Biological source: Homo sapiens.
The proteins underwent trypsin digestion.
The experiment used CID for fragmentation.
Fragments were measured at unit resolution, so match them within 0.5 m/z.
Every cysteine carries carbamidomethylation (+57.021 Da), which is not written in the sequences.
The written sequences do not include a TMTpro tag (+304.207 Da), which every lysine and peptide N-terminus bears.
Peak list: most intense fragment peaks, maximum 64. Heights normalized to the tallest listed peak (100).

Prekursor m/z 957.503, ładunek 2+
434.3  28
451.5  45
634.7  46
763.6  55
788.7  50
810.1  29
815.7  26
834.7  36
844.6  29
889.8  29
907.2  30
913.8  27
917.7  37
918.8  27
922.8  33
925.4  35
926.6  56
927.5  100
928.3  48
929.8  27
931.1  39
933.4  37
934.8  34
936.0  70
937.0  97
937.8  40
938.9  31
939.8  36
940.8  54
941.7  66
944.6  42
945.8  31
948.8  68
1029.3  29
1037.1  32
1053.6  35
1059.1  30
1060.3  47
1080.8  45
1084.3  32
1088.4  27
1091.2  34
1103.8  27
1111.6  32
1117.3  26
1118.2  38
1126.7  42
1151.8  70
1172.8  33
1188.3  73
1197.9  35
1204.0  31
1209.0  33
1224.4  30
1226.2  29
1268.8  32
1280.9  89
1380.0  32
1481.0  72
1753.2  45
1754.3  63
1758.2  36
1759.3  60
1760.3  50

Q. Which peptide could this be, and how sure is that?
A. ETVEAYEAALGVAMR, 0.99

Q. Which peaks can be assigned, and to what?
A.
- y8, 788.7
- y9, 917.7
- y10, 1080.8
- y11, 1151.8
- y12, 1280.9
- y13, 1380.0
- y14, 1481.0
- b1, 434.3
- b3, 634.7
- b4, 763.6
- b5, 834.7
- b7, 1126.7
- b8, 1197.9
- b9, 1268.8
- prec-18^2+, 948.8
- y9 isotope, 918.8

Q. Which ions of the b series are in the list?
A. b1, b3, b4, b5, b7, b8 and b9.

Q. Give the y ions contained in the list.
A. y8, y9, y10, y11, y12, y13 and y14.

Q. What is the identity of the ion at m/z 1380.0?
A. The peak at m/z 1380.0 is the ion y13, which here means the last 13 residues (VEAYEAALGVAMR), charge 1+.

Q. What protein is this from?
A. Zinc finger C3H1 domain-containing protein (ZFC3H1, O60293), residues 1763 to 1777.